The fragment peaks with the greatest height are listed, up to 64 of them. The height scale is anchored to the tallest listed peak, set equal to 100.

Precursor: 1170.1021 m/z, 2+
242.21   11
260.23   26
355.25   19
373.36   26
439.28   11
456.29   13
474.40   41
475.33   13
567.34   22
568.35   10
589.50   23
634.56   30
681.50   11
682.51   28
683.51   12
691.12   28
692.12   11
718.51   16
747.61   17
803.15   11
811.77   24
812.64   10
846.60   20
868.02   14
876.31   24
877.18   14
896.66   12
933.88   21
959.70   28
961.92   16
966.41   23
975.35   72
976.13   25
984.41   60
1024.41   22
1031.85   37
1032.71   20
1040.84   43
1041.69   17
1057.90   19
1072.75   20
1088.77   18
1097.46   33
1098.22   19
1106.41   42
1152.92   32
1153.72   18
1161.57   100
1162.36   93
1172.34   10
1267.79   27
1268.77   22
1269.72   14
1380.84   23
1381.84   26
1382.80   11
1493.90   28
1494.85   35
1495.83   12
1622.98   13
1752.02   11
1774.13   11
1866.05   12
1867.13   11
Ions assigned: 260.23: y2+ +LK, 474.40: y4+ +TI, 589.50: y5+ +N(deam), 718.51: y6+ +E, 846.60: y7+ +Q, 959.70: y8+ +L, 1072.75: y9+ +I, 1057.90: y18++, 1106.41: y19++ +P, 567.34: b5+, 681.50: b6+ +N, 896.66: b8+ +QS, 1267.79: b11+ +QQD, 634.56: b11++, 1380.84: b12+ +I, 691.12: b12++, 1493.90: b13+ +L, 747.61: b13++, 811.77: b14++ +Q, 876.31: b15++ +E, 1866.05: b16+ +N(deam), 1040.84: b18++ +TI, 355.25: b3-H2O+, 373.36: b3+ or y3+, 975.35: y17-H2O++ or b17-H2O++, 984.41: y17++ or b17++, 1097.46: b19++ or y19-H2O++, 1161.57: prec-H2O++, 475.33: y4+ M+1, 568.35: b5+ M+1, 1268.77: b11+ M+1, 1867.13: b16+ M+1
Suggested sequence: KPFGHNQSQQDILQEN(deam)TILK
Estimated probability: 98%
Modifications: deamidation on N16 | Chemical formula: C102H163N29O34 | Calculated monoisotopic mass: 2338.1917 Da | Matched intensity: 59% | Bonds covered: 12 of 19 | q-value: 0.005 | Stretches of unproven order: F3-H5, Q7-S8, Q9-D11, T17-I18, L19-K20

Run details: In terms of species, the sample is from Homo sapiens. Sample conditions: strain: HEK293T; material: cells; treatment: tandem affinity purification with SFB-TLK1 bait; extract: streptavidin and S-protein affinity purified complexes. The enzyme used for digestion was trypsin. Instrument used: Orbitrap Fusion Lumos. Expect fragment mass errors of up to 0.5 m/z.